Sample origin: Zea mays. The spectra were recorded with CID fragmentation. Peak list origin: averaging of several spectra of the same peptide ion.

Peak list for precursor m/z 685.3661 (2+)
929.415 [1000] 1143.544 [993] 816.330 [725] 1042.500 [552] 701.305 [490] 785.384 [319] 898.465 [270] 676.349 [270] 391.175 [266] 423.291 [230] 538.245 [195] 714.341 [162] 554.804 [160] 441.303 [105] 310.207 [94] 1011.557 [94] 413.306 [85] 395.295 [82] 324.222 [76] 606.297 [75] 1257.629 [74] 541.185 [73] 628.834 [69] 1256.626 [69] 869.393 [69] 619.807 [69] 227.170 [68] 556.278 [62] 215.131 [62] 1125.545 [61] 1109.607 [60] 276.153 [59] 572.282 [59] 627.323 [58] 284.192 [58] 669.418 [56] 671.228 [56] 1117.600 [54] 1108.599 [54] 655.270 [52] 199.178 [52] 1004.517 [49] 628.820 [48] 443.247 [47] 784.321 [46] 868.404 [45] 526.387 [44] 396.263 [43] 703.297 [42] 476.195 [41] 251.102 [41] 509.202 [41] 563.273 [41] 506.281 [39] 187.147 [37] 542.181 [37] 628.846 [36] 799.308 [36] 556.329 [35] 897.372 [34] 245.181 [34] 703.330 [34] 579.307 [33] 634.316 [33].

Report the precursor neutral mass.
1368.718 Da, found by subtracting 1.00728 from the m/z and multiplying the difference by 2.

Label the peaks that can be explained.
276.153 is y2; 391.175 is y3; 538.245 is y4; 701.305 is y5; 816.330 is y6; 929.415 is y7; 1042.500 is y8; 1143.544 is y9; 572.282 is y9^2; 1256.626 is y10; 628.820 is y10^2; 227.170 is b2; 441.303 is b4; 669.418 is b6; 799.308 is y6-17; 1125.545 is y9-18; 563.273 is y9-18^2; 619.807 is y10-18^2; 310.207 is b3-18; 423.291 is b4-18; 199.178 is a2; 413.306 is a4; 676.349 is precursor-18^2; 443.247 is int TLLD; 541.185 is int DYFD; 542.181 is int DYFD M+1; 1257.629 is y10 M+1

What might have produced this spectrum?
LLTLLDYFDEK - confident

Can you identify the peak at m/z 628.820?
m/z 628.820 corresponds to y10^2, i.e. the last 10 residues (LTLLDYFDEK), charge 2+.

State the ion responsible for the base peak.
That's y7 at m/z 929.415, in other words the last 7 residues (LDYFDEK), charge 1+.

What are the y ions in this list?
y2, y3, y4, y5, y6, y7, y8, y9 and y10.